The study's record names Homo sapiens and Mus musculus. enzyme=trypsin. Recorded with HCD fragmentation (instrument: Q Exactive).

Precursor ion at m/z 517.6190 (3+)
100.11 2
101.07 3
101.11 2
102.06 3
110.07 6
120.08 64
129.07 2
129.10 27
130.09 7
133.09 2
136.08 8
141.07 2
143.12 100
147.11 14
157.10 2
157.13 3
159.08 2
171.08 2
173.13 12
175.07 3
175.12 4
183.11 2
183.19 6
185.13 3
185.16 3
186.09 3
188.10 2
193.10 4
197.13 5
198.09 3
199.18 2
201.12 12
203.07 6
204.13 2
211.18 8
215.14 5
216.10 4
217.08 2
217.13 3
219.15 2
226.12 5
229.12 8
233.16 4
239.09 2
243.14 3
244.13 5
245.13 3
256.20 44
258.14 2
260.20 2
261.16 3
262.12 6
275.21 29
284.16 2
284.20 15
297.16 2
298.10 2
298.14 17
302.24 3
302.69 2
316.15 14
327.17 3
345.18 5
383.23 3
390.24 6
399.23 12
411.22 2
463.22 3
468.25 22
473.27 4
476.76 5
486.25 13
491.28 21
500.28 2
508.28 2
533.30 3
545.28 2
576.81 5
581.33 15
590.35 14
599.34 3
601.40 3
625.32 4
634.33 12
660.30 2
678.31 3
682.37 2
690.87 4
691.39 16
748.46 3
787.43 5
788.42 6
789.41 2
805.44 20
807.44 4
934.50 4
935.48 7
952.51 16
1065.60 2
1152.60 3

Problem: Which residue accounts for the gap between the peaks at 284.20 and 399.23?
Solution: Taking the difference yields 115.03, in agreement with aspartate (D), residue mass 115.03.

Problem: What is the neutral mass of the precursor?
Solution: The neutral mass is 1549.835 Da, from (m/z − 1.00728) × 3.

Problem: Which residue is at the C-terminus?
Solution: Lysine (K)

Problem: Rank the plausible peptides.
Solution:
  (cam)-IIDSLFNTVTDKK, highly likely

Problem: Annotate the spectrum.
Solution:
| m/z | ion |
|---|---|
| 101.11 | immonium K |
| 120.08 | immonium F |
| 129.10 | y1-H2O |
| 130.09 | y1-NH3 |
| 143.12 | a1 |
| 147.11 | y1 |
| 173.13 | int(SL-CO) |
| 175.07 | int(DS-CO) |
| 183.11 | int(SL-H2O) |
| 188.10 | int(NT-CO) |
| 198.09 | int(NT-H2O) |
| 201.12 | int(SL) |
| 203.07 | int(DS) |
| 216.10 | int(NT) |
| 217.08 | int(TD) |
| 229.12 | int(ID) |
| 233.16 | int(LF-CO) |
| 244.13 | int(DK) |
| 256.20 | a2 |
| 261.16 | int(LF) |
| 262.12 | int(FN) |
| 275.21 | y2 |
| 284.20 | b2 |
| 298.14 | int(IDS-H2O) |
| 316.15 | int(IDS) |
| 327.17 | int(TDK-H2O) |
| 345.18 | int(TDK) |
| 390.24 | y3 |
| 399.23 | b3 |
| 463.22 | int(DSLF) |
| 468.25 | b4-H2O |
| 473.27 | y4-H2O |
| 476.76 | y8 2+ |
| 486.25 | b4 |
| 491.28 | y4 |
| 533.30 | y9 2+ |
| 576.81 | y10 2+ |
| 581.33 | b5-H2O |
| 590.35 | y5 |
| 599.34 | b5 |
| 625.32 | y11-H2O 2+ |
| 634.33 | y11 2+ |
| 690.87 | y12 2+ |
| 691.39 | y6 |
| 787.43 | y7-H2O |
| 788.42 | y7-NH3 |
| 805.44 | y7 |
| 934.50 | y8-H2O |
| 935.48 | y8-NH3 |
| 952.51 | y8 |
| 1065.60 | y9 |

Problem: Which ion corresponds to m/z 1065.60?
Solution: Identity of m/z 1065.60: y9 - the last 9 residues (LFNTVTDKK), charge 1+.

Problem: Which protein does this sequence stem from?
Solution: UDP-glucose 6-dehydrogenase (UGDH, O60701, Homo sapiens), residues 318 to 330; it is shared, with other genes numbering 1.

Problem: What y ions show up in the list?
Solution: y1, y2, y3, y4, y5, y6, y7, y8, y9, y10, y11 and y12.